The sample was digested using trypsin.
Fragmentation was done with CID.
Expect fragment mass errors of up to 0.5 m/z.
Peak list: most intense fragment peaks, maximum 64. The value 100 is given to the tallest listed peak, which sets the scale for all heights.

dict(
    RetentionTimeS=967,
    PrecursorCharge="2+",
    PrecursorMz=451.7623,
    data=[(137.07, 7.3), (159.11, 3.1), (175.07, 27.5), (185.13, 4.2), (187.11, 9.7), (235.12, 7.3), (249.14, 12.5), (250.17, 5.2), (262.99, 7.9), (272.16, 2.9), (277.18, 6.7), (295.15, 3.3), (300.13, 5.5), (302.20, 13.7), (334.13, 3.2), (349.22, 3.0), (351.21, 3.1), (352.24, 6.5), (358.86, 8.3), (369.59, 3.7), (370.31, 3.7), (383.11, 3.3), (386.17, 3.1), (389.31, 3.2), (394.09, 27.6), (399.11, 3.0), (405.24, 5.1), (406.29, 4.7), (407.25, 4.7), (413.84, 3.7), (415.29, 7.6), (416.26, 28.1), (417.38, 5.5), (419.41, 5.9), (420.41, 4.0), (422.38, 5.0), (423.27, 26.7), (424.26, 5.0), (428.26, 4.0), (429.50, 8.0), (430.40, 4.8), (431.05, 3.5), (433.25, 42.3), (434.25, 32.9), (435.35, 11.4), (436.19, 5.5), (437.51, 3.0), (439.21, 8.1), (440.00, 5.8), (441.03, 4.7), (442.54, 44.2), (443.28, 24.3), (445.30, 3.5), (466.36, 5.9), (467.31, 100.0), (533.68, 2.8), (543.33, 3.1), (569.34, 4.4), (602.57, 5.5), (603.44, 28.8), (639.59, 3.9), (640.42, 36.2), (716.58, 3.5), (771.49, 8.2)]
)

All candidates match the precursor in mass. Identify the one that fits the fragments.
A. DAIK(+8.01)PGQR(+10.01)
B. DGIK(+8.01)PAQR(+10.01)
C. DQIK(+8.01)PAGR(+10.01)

The answer is A. Matching the b and y ions to the spectrum gives 12 for A, 3 for B and 2 for C.

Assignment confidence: near certain
Labelled peaks: a2 (159.11), y1 (185.13), b2 (187.11), a3 (272.16), b3 (300.13), y5(2+) (302.20), y3-H2O (352.24), y6(2+) (358.86), y3 (370.31), precursor-H2O(2+) (442.54), y4 (467.31), y5 (603.44), y6 (716.58)